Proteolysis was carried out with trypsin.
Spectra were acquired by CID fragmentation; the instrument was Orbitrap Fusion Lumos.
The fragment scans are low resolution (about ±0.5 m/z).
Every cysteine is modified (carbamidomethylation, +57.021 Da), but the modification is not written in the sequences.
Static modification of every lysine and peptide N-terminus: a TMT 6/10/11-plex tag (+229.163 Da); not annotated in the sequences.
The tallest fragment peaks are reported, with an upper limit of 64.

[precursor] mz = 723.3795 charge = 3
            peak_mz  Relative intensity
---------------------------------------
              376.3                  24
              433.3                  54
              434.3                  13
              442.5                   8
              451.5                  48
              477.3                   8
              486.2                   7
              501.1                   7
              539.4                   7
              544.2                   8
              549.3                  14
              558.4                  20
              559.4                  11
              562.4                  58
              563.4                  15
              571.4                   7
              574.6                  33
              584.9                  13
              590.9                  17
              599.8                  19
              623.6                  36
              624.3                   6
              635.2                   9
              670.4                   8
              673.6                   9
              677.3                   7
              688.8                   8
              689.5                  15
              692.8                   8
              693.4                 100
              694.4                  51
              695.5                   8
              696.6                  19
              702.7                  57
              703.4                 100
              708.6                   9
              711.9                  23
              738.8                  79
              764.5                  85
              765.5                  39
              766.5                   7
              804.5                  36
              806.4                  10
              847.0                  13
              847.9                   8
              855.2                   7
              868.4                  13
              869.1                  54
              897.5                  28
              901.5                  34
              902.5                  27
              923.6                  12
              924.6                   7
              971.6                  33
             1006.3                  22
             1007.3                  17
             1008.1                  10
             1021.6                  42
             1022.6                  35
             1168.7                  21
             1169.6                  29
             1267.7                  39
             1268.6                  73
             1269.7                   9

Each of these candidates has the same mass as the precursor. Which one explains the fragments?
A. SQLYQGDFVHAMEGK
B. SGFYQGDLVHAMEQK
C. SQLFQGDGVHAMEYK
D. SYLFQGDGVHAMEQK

A
Matches among the b and y ions: 16 for A, 5 for B, 4 for C and 4 for D.

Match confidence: almost certain
Annotation:
| m/z | ion |
|---|---|
| 376.3 | y1 +K |
| 433.3 | y2 +G |
| 562.4 | y3 +E |
| 693.4 | y4 +M |
| 764.5 | y5 +A |
| 901.5 | y6 +H |
| 451.5 | y6^2 |
| 501.1 | y7^2 +V |
| 574.6 | y8^2 +F |
| 558.4 | b3 +SQL |
| 1021.6 | b7 |
| 1168.7 | b8 +F |
| 584.9 | b8^2 |
| 1267.7 | b9 +V |
| 702.7 | b10^2 +H |
| 738.8 | b11^2 +A |
| 868.4 | b13^2 +ME |
| 434.3 | y2 iso1 |
| 563.4 | y3 iso1 |
| 694.4 | y4 iso1 |
| 765.5 | y5 iso1 |
| 1022.6 | b7 iso1 |